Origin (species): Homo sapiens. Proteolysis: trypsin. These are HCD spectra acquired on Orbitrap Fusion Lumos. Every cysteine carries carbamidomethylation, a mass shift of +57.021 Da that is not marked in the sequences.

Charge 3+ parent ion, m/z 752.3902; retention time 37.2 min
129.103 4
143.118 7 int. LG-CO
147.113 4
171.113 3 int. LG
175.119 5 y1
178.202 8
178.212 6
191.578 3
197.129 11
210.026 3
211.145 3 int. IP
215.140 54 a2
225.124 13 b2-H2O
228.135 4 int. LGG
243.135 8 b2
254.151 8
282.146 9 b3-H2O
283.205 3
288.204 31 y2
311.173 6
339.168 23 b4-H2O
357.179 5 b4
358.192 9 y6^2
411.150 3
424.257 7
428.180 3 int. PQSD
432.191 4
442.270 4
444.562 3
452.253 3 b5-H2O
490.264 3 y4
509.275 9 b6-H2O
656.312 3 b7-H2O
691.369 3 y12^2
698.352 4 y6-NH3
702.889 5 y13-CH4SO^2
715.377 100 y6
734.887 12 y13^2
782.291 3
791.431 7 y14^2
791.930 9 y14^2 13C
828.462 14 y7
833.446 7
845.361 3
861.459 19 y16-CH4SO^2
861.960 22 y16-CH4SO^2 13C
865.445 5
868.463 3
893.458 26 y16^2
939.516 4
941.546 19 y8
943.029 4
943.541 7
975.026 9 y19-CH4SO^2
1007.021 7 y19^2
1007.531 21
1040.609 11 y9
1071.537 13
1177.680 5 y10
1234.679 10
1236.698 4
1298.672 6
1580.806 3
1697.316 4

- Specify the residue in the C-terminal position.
  Arginine [R].

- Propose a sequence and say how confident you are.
  ELGGLGM[Oxidation]LSM[Oxidation]GHVLIPQSDLR (confidence 99%)

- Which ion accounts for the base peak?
  At m/z 715.377 the ion is y6, which denotes the last 6 residues (PQSDLR), charge 1+.

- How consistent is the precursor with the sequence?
  The calculated m/z equals 752.3889; accordingly, the error equals +1.7 ppm.

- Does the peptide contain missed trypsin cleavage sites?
  None present.

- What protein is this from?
  Pre-mRNA-processing-splicing factor 8 (PRPF8, Q6P2Q9), residues 1321 to 1341.